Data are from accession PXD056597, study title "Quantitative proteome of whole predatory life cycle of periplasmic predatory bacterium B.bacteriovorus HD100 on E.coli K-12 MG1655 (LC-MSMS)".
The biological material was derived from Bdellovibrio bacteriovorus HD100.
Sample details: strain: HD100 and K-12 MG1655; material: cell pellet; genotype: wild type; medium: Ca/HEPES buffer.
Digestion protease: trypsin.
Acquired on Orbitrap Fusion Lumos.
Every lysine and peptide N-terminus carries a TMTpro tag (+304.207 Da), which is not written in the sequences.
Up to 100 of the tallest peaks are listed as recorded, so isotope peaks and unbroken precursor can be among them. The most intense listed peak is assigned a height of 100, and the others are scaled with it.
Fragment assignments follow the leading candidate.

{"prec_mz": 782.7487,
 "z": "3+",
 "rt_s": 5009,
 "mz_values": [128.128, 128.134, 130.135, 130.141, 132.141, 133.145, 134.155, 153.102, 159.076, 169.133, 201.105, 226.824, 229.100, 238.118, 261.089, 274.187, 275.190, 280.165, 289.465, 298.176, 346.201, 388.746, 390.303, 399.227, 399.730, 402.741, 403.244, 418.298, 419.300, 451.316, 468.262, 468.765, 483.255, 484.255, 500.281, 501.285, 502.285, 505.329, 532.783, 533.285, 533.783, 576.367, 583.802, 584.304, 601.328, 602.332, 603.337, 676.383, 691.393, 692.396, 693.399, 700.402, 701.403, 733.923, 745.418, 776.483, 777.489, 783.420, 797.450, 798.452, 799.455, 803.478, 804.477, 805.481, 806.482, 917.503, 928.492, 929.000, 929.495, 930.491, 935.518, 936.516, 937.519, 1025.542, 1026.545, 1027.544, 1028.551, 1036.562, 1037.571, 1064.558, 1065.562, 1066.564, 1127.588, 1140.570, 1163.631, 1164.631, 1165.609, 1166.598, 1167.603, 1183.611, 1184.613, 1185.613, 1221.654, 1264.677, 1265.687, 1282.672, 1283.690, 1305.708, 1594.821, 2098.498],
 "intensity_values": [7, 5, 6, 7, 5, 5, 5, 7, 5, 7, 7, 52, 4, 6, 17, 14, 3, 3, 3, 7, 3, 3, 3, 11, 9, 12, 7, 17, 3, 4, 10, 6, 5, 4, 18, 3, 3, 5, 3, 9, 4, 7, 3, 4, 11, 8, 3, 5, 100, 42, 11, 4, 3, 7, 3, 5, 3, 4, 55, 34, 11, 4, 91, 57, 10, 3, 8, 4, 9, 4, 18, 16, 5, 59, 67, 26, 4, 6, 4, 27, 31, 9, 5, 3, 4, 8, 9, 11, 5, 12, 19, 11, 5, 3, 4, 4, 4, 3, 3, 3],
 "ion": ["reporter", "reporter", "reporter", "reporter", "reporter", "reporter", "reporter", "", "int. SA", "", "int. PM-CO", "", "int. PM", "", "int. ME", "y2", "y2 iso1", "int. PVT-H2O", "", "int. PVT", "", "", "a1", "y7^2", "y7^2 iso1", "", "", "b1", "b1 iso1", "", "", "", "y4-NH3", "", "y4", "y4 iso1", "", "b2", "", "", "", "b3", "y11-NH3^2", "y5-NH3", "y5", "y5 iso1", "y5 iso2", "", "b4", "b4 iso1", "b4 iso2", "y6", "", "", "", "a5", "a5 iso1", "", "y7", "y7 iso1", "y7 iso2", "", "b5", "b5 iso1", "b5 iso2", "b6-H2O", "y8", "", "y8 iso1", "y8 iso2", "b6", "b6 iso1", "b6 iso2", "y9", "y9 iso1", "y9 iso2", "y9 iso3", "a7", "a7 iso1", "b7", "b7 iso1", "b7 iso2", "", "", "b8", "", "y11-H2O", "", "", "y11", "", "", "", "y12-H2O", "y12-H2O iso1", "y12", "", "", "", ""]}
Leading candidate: ISADIMEVGTPMPVTPEVR - 99%
Monoisotopic mass: 2345.2295 Da; Matched intensity: 79%; Backbone bonds with an ion: 15 of 18; Protein: Maltose/maltodextrin transport permease homologue (malF, Q6MNM0); Taxon: Bdellovibrio bacteriovorus